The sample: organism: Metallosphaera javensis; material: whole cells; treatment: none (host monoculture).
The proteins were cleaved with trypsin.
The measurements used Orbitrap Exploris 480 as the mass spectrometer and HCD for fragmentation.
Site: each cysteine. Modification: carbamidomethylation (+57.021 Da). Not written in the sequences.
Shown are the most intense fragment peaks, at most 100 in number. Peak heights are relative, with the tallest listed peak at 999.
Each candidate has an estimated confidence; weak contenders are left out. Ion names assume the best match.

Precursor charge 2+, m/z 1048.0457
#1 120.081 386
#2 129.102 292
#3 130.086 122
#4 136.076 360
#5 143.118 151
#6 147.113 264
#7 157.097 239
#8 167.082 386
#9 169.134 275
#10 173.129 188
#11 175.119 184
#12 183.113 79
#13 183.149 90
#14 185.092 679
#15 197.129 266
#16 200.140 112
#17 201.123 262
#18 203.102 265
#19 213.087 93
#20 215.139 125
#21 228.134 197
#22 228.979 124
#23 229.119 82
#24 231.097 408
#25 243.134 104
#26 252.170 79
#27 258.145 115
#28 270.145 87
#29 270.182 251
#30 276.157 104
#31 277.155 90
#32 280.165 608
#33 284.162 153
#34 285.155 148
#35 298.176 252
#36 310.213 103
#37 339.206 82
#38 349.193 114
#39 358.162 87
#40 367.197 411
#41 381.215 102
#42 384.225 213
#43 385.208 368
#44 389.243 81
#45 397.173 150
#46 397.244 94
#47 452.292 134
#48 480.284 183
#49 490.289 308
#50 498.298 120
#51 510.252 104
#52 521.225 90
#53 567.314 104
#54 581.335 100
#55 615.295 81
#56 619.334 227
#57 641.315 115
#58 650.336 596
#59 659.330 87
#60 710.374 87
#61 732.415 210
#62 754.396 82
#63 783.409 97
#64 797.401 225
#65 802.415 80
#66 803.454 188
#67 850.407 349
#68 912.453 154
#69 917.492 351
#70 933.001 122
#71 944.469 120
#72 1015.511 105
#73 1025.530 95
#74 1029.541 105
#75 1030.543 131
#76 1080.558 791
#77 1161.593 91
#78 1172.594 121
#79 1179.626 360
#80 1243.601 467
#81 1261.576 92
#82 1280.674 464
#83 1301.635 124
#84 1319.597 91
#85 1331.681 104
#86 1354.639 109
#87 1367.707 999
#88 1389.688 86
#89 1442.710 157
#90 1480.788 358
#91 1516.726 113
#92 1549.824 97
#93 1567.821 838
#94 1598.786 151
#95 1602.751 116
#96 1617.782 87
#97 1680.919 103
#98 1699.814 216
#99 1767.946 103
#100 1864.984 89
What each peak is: [(147.113, "y1 +K"), (276.157, "y2 +E"), (389.243, "y3 +L"), (490.289, "y4 +T"), (619.334, "y5 +E"), (732.415, "y6 +L"), (803.454, "y7 +A"), (917.492, "y8 +N"), (1080.558, "y9 +Y"), (1179.626, "y10 +V"), (1280.674, "y11 +T"), (1367.707, "y12 +S"), (1480.788, "y13 +L"), (1567.821, "y14 +S"), (1680.919, "y15 +I"), (1767.946, "y16 +S"), (1864.984, "y17 +P"), (933.001, "y17(2+)"), (231.097, "b2 +TE"), (615.295, "b6"), (129.102, "y1-18"), (130.086, "y1-17"), (258.145, "y2-18"), (1549.824, "y14-18"), (213.087, "b2-18"), (397.173, "b4-18"), (510.252, "b5-18"), (710.374, "b7-18"), (797.401, "b8-18"), (203.102, "a2"), (157.097, "internal PS-28"), (167.082, "internal PS-18"), (173.129, "internal SI-28"), (183.113, "internal SI-18"), (185.092, "internal PS"), (197.129, "internal TL-18"), (201.123, "internal SI"), (215.139, "internal TL"), (243.134, "internal LE"), (280.165, "internal PSI-18"), (298.176, "internal PSI"), (385.208, "internal PSIS"), (136.076, "imm. Y")]
First choice: TEPSISLSTVYNALETLEK
Confidence: 0.99
Not ruled out: -
Mods: none
Monoisotopic mass: 2094.0732 Da
Error: +1.7 ppm
Explained intensity: 58%
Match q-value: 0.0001